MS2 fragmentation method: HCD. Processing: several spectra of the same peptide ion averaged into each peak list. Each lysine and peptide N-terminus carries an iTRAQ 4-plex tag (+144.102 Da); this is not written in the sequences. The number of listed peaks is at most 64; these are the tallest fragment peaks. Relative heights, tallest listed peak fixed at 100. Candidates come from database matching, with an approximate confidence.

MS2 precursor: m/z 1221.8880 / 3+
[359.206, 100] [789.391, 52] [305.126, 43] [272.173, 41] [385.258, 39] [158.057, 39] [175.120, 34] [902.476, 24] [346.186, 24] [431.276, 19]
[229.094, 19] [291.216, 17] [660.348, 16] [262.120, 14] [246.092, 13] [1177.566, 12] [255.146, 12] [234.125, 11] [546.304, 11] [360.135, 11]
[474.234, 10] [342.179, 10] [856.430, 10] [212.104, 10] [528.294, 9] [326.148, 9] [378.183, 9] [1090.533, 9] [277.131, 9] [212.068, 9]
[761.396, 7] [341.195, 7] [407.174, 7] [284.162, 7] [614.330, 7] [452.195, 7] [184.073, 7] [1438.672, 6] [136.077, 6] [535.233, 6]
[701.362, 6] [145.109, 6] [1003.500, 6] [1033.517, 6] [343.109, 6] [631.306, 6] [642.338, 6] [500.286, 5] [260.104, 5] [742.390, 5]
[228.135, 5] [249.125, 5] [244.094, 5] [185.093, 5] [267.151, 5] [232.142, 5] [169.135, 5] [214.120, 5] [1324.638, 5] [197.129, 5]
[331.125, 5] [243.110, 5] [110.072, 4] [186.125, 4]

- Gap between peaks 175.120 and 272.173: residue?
  A residue mass of 97.053, that of proline (P), matches the observed gap of 97.053.

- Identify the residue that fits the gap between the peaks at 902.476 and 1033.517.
  That is a gap of 131.041, so it matches methionine (M) (residue mass 131.040).

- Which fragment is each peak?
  {"175.120": "y(1) +R", "272.173": "y(2) +P", "385.258": "y(3) +L", "500.286": "y(4) +D", "614.330": "y(5) +N", "742.390": "y(6) +Q", "856.430": "y(7) +N", "1003.500": "y(8) +F", "1090.533": "y(9) +S", "1177.566": "y(10) +S", "1324.638": "y(11) +F", "1438.672": "y(12) +N", "232.142": "b(1) +S", "346.186": "b(2) +N", "546.304": "b(4) +IS", "660.348": "b(5) +N", "789.391": "b(6) +E", "902.476": "b(7) +I", "1033.517": "b(8) +M", "255.146": "y(2)-17", "528.294": "b(4)-18", "642.338": "b(5)-18", "431.276": "a(3)", "761.396": "a(6)", "186.125": "internal-NV-28", "214.120": "internal-NV", "228.135": "internal-NI", "229.094": "internal-NN", "234.125": "internal-NF-28", "243.110": "internal-NQ", "244.094": "internal-NE", "246.092": "internal-MN", "262.120": "internal-NF", "331.125": "internal-SNE", "360.135": "internal-MNN", "145.109": "whole tag"}

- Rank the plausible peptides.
  SNISNEIMNNMMNVNNNFNFSSFNQNDLPR (99%)

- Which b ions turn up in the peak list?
  b1, b2, b4, b5, b6, b7 and b8.